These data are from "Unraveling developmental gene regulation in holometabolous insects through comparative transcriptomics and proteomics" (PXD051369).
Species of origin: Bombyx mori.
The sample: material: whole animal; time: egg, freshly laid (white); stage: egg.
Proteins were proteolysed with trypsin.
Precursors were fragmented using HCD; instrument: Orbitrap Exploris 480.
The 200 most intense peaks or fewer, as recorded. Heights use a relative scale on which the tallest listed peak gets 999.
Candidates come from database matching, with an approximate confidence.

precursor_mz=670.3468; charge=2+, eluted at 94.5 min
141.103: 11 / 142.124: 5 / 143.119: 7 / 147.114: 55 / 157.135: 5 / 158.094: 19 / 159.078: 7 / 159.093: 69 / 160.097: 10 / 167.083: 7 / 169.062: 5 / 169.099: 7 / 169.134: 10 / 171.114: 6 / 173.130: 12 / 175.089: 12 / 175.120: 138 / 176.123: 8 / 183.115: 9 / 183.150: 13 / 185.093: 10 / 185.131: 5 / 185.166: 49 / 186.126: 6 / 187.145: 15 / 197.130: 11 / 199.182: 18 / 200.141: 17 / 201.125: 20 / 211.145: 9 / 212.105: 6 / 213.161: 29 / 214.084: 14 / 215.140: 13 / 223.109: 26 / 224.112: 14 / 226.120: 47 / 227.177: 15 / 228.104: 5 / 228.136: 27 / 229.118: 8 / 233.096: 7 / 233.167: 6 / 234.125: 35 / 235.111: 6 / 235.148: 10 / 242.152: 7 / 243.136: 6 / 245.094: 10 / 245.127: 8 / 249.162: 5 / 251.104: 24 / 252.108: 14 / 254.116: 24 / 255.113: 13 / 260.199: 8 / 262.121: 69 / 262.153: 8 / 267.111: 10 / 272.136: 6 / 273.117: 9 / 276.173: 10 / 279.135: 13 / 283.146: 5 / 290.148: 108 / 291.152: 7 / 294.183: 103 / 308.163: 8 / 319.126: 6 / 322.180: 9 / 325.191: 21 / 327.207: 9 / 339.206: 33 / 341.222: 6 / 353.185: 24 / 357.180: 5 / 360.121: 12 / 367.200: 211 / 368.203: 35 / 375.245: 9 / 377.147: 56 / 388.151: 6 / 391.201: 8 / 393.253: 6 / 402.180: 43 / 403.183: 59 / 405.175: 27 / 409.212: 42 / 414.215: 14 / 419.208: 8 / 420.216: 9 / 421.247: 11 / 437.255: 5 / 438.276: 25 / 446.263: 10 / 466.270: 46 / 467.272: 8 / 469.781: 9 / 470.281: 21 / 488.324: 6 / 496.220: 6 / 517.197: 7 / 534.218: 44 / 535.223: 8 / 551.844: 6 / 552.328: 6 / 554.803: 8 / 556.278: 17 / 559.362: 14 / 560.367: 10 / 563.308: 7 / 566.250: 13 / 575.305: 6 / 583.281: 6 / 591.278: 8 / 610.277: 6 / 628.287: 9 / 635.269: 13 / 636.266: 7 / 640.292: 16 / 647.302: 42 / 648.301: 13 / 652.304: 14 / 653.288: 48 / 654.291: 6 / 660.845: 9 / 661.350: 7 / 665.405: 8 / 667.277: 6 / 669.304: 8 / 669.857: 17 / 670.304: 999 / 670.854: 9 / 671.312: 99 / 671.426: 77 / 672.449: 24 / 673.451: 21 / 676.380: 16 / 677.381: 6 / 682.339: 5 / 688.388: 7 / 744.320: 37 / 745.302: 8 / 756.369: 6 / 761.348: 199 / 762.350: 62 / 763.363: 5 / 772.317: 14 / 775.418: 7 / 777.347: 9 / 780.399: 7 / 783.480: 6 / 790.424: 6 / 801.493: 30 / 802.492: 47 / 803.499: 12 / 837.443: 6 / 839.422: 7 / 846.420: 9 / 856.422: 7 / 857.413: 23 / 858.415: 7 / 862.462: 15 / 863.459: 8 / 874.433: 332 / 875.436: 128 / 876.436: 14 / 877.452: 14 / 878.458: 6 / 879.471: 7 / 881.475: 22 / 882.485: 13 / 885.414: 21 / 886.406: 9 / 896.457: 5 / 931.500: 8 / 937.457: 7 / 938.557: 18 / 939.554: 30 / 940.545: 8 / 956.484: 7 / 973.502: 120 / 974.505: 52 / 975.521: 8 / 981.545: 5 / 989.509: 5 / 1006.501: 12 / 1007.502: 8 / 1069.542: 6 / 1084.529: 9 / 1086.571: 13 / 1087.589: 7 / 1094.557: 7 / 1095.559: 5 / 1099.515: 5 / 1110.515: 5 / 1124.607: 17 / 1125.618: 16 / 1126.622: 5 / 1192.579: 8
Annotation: y1 +R = 175.120, y2 +D = 290.148, y3 +D = 405.175, y4 +E = 534.218, y5 +I = 647.302, y6 +N = 761.348, y7 +I = 874.433, y8 +V = 973.502, b3 +D(-h2o)GV = 254.116, b4 +L = 367.200, b5 +V = 466.270, y1-NH3 = 158.094, y2-H2O = 272.136, y3-NH3 = 388.151, y4-NH3 = 517.197, y6-NH3 = 744.320, y7-H2O = 856.422, y7-NH3 = 857.413, a3 = 226.120, a4 = 339.206, a5 = 438.276, internal-VL-CO = 185.166, internal-IN-CO = 200.141, internal-VL = 213.161, internal-IE-CO = 215.140, internal-IN = 228.136, internal-IE = 243.136, internal-VIN = 327.207, internal-INI = 341.222, internal-NIE = 357.180, y1 13C = 176.123, y2 13C = 291.152, b4 13C = 368.203, b5 13C = 467.272, y4 13C = 535.223, y5 13C = 648.301, y6 13C = 762.350, y7-NH3 13C = 858.415, y7 13C = 875.436, y7 13C2 = 876.436, y8 13C = 974.505
Possible identities:
  D(-h2o)GVLVINIEDDR | strong, 85%
Formula: C57H94N16O21
Mass error: +0.8 ppm
Bond coverage: 9 of 11
Observed mass: 1338.679 Da
Order not shown by the fragments: D1-V3